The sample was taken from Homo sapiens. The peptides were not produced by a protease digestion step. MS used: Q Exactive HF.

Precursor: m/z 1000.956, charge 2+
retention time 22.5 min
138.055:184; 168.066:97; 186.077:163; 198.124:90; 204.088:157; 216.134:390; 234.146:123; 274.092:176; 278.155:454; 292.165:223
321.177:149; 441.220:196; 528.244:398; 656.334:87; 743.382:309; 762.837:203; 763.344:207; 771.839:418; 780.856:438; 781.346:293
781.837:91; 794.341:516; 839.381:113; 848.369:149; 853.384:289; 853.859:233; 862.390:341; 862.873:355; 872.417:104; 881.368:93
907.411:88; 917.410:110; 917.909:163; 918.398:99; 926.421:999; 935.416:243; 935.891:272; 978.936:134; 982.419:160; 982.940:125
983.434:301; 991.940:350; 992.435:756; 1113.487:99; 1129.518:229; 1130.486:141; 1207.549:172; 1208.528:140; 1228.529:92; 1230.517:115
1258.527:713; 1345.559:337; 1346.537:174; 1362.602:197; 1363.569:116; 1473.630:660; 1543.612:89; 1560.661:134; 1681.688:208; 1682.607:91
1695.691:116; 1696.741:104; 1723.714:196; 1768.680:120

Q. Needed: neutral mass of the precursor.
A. Neutral mass: 1999.897 Da; formula: (m/z − 1.00728) × 2.

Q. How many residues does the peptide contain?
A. The peptide has 17 residues.

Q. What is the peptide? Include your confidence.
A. TSYNRGDSTFESKSYKM, 99%

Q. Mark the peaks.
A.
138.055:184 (?); 168.066:97 (?); 186.077:163 (?); 198.124:90 (int. SK-H2O); 204.088:157 (?); 216.134:390 (int. SK); 234.146:123 (?); 274.092:176 (?); 278.155:454 (y2); 292.165:223 (int. YK)
321.177:149 (?); 441.220:196 (y3); 528.244:398 (y4); 656.334:87 (y5); 743.382:309 (y6); 762.837:203 (?); 763.344:207 (?); 771.839:418 (b14-H2O(2+)); 780.856:438 (b14(2+)); 781.346:293 (b14(2+) M+1)
781.837:91 (b14(2+) M+2); 794.341:516 (b7); 839.381:113 (?); 848.369:149 (?); 853.384:289 (b15-H2O(2+)); 853.859:233 (b15-NH3(2+)); 862.390:341 (b15(2+)); 862.873:355 (?); 872.417:104 (y7); 881.368:93 (b8)
907.411:88 (?); 917.410:110 (b16-H2O(2+)); 917.909:163 (b16-NH3(2+)); 918.398:99 (b16-NH3(2+) M+1); 926.421:999 (b16(2+)); 935.416:243 (?); 935.891:272 (?); 978.936:134 (?); 982.419:160 (b9); 982.940:125 (?)
983.434:301 (?); 991.940:350 (p-H2O(2+)); 992.435:756 (p-NH3(2+)); 1113.487:99 (?); 1129.518:229 (b10); 1130.486:141 (?); 1207.549:172 (y10); 1208.528:140 (?); 1228.529:92 (?); 1230.517:115 (a11)
1258.527:713 (b11); 1345.559:337 (b12); 1346.537:174 (?); 1362.602:197 (y12-NH3); 1363.569:116 (?); 1473.630:660 (b13); 1543.612:89 (b14-NH3); 1560.661:134 (b14); 1681.688:208 (?); 1682.607:91 (?)
1695.691:116 (?); 1696.741:104 (?); 1723.714:196 (b15); 1768.680:120 (?)

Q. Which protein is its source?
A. Fibrinogen alpha chain (FGA, P02671), residues 587 to 603.

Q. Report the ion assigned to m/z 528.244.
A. Assignment for m/z 528.244: y4, i.e. the last 4 residues (SYKM), charge 1+.